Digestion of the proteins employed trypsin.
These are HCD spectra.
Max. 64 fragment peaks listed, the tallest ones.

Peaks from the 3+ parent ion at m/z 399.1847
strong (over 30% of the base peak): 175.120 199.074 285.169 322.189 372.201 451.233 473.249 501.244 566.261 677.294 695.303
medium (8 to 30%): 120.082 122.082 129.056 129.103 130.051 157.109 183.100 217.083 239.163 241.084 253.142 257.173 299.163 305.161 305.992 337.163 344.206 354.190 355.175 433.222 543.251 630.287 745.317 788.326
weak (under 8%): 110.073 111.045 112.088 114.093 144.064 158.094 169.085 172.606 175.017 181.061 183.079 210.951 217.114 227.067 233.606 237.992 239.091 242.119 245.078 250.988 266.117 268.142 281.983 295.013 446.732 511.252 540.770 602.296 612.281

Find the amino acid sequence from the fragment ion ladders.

For the precursor at m/z 399.1847 in charge state 3+, the neutral mass is 1194.532 Da.

y series read C-terminus first; origin at water plus a proton (19.018):
y1 175.120: +156.102 = R
y2 322.189: +147.069 = F
y3 451.233: +129.044 = E
y4 566.261: +115.028 = D
y5 695.303: +129.042 = E
From: last y ion; to: whole peptide (MH+); difference: 500.24 = an open gap

b series, read from the N-terminus, beginning at a proton (1.007):
b2 285.169: +284.162 = a gap that fits Q + R (order open)
b3 372.201: +87.032 = S
b4 501.244: +129.043 = E
b5 630.287: +129.043 = E
b6 745.317: +115.030 = D
End of the b ladder to MH+ - H2O: 432.21 = an open gap

These steps get as far as {284.162}SEEDEFR, leaving the gaps open.

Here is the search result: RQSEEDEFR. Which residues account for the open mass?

Gap 284.162 -> RQ (284.160)
Total: 1194.527 Da calculated, 1194.532 Da from the precursor.

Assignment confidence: 0.99
Interpreted peaks: 175.120 [y1+]; 322.189 [y2+]; 451.233 [y3+]; 566.261 [y4+]; 695.303 [y5+]; 285.169 [b2+]; 372.201 [b3+]; 501.244 [b4+]; 630.287 [b5+]; 745.317 [b6+]; 157.109 [y1-H2O+]; 158.094 [y1-NH3+]; 305.161 [y2-NH3+]; 433.222 [y3-H2O+]; 217.114 [y3-H2O++]; 677.294 [y5-H2O+]; 268.142 [b2-NH3+]; 354.190 [b3-H2O+]; 355.175 [b3-NH3+]; 242.119 [b4-H2O++]; 612.281 [b5-H2O+]; 257.173 [a2+]; 344.206 [a3+]; 473.249 [a4+]; 602.296 [a5+]; 199.074 [int(SE-H2O)]; 217.083 [int(SE)]; 227.067 [int(ED-H2O)]; 245.078 [int(ED)]; 112.088 [imm. R-NH3]; 120.082 [imm. F]